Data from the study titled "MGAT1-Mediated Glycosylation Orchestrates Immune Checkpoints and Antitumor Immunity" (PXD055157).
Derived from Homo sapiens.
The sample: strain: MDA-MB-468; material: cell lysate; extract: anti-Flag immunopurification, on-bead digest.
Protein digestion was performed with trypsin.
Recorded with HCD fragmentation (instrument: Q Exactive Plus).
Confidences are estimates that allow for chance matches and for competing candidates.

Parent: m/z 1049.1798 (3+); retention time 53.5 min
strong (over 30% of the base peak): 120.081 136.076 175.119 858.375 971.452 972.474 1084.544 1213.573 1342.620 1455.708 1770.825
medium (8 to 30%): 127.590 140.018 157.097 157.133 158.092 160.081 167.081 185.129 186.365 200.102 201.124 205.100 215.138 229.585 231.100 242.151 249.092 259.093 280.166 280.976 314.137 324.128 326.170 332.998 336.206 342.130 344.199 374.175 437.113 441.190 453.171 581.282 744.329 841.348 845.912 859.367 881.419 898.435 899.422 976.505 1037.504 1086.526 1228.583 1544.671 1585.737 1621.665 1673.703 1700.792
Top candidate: LAQM(+15.99)C(+57.02)GLHIVVHADELEELINYYQDR (good, 90%)
Elemental formula: C137H213N37O44S2; Calculated monoisotopic mass: 3144.5009 Da; Precursor mass error: +5.3 ppm; Bond coverage: 10 of 25; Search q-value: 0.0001; Source protein: Clathrin heavy chain 1 (CLTC, Q00610); Protein positions: 1268-1293; Species: Homo sapiens; Precursor neutral mass: 3144.518 Da; Order not fixed by the main ion series: L1-A2, Q3-H12, A13-E15, Y22-D25
Annotation: 175.119 -> y1; 1342.620 -> y10; 858.375 -> y6; 971.452 -> y7; 1084.544 -> y8; 1213.573 -> y9; 1770.825 -> y14; 136.076 -> Y immonium; 1455.708 -> y11; 744.329 -> y5; 185.129 -> b2; 324.128 -> int(HAD); 259.093 -> int(EE); 976.505 -> b9-64; 231.100 -> int(EE-28); 158.092 -> y1-17; 841.348 -> y6-17; 453.171 -> int(HADE); 157.133 -> a2; 845.912 -> b15(2+); 200.102 -> int(AQ)